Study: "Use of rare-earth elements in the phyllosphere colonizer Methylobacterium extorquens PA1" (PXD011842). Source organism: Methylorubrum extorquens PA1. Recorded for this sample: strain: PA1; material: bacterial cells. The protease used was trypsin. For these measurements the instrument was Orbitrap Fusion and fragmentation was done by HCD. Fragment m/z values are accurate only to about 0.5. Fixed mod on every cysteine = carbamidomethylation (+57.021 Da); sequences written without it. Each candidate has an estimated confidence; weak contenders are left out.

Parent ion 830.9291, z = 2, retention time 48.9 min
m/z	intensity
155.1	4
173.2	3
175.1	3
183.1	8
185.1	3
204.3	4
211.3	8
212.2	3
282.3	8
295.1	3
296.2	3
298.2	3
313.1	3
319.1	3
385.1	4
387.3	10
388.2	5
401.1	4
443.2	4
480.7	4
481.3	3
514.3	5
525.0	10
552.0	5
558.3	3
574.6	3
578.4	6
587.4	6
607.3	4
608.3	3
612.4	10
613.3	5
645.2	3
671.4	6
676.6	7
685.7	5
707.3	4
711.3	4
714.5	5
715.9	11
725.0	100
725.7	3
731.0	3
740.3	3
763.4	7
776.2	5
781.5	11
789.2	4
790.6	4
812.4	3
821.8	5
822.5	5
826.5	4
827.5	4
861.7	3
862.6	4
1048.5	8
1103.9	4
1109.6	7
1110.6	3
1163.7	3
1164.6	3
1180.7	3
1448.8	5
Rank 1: VLPGMDGEVGKQFQR
Posterior probability: 99%
Runners-up: none
Molecular formula: C72H117N21O22S | Calculated mass: 1659.8403 Da | Precursor mass error: +2.0 ppm | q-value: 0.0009 | Precursor neutral mass: 1659.844 Da
What each peak is: {"175.1": "y1", "185.1": "a2", "282.3": "a3", "525.0": "y9++", "578.4": "y4", "613.3": "b6", "715.9": "y13-H2O++", "725.0": "y13++", "763.4": "y6", "781.5": "y14++", "862.6": "y7", "1048.5": "y9", "1163.7": "y10"}